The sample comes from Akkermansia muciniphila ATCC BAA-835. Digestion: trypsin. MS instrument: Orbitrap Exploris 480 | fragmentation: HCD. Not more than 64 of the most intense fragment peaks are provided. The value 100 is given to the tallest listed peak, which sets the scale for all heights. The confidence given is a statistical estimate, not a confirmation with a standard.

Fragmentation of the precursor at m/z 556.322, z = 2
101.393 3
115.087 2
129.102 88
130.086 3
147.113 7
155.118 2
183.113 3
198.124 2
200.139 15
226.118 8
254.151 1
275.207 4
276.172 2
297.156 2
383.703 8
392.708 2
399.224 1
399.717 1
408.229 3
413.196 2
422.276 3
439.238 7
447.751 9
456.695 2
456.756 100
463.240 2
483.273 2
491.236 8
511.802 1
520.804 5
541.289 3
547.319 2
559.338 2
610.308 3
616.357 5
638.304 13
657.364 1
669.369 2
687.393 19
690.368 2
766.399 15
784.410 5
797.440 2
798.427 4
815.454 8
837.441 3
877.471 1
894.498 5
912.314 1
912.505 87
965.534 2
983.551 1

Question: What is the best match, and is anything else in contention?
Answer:
* AKPQAGHFKK (prob. 0.99)

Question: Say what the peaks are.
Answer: y1-H2O (129.102) | y1-NH3 (130.086) | y1 (147.113) | b2-NH3 (183.113) | int(PQ-CO) (198.124) | b2 (200.139) | int(PQ) (226.118) | y2 (275.207) | int(FK) (276.172) | int(PQA) (297.156) | y7-NH3 2+ (399.717) | y7 2+ (408.229) | int(AGHF) (413.196) | y3 (422.276) | y8 2+ (456.756) | b9 2+ (483.273) | int(PQAGH) (491.236) | y9 2+ (520.804) | precursor-H2O 2+ (547.319) | y4 (559.338) | y5 (616.357) | int(PQAGHF) (638.304) | y6 (687.393) | b7 (690.368) | y7-NH3 (798.427) | y7 (815.454) | b8 (837.441) | y8 (912.505) | b9 (965.534)

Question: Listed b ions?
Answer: b2, b7, b8 and b9.